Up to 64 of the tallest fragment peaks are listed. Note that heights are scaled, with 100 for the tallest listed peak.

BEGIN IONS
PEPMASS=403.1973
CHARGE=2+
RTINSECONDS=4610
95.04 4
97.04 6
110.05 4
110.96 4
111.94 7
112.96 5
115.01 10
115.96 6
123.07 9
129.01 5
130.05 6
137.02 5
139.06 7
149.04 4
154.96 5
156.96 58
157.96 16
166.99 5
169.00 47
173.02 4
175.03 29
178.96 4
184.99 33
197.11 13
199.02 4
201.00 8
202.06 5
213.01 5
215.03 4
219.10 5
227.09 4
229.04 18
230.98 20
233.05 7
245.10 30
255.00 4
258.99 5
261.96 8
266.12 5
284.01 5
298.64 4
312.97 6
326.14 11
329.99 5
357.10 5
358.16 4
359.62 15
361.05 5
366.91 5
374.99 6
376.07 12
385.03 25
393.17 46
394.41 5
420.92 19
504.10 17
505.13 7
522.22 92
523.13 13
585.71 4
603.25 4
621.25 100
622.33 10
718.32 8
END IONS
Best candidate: SPVEMSR
Probability correct: 99%
PTMs: none
Mass error: +0.1 ppm
Matched intensity: 56%
Backbone bonds with an ion: 5 of 6
Cleavage: one end was not made by the enzyme
Stretches of unproven order: M5-S6
Ion assignments:
mz,ion
621.25,y5
522.22,y4
156.96,a2
393.17,y3
184.99,b2
245.10,y2-NH3
175.03,y1
504.10,y4-H2O
359.62,y6²⁺
523.13,y4 13C
376.07,y3-NH3
622.33,y5 13C
261.96,y2 or y4²⁺
718.32,y6
166.99,b2-H2O
266.12,b3-H2O

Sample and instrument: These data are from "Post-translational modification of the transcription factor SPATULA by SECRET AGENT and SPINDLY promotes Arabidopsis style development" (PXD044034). Taxonomy: Arabidopsis thaliana. Recorded for this sample: material: inflorescence. Digest: trypsin. Precursors were fragmented using HCD; instrument: Orbitrap Fusion. Fragment masses are of low resolution, good to about 0.5 m/z.